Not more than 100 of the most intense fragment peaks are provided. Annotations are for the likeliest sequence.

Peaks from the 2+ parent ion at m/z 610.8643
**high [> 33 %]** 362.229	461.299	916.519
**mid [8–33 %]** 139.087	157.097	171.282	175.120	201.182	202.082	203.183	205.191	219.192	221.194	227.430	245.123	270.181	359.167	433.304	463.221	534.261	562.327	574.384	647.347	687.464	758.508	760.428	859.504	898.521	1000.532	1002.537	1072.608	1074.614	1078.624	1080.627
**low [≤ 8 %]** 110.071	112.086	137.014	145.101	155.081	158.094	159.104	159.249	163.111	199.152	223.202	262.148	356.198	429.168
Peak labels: 175.12 -> y1 +R, 262.15 -> y2 +S, 463.22 -> y4 +SN, 534.26 -> y5 +A, 647.35 -> y6 +L, 760.43 -> y7 +L, 859.50 -> y8 +V, 362.23 -> b1 +[iTRAQ8plex]-G, 461.30 -> b2 +V, 574.38 -> b3 +L, 687.46 -> b4 +L, 758.51 -> b5 +A, 158.09 -> y1-17, 245.12 -> y2-17, 359.17 -> y3-17, 433.30 -> a2, 112.09 -> Imm-R-17
Candidates: {"[iTRAQ8plex]-GVLLASNSR": "very strong"}
Formula: C45[13C]7H93N16[15N]O16 | Theoretical neutral mass: 1219.7191 Da | Precursor error: -4.2 ppm | Matched intensity: 40% | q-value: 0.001 | Protein: Interferon regulatory factor 9 (IRF9, A0A452ETS1) | Protein's organism: Capra hircus | Residues whose order the peaks leave open: S6-N7

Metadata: Taxonomy: Capra hircus. Conditions of this sample: strain: Anhui white goat; material: ovary; itraq mix: prepubertal and pubertal ovaries. Proteins were proteolysed with trypsin. These spectra were measured on Q Exactive HF.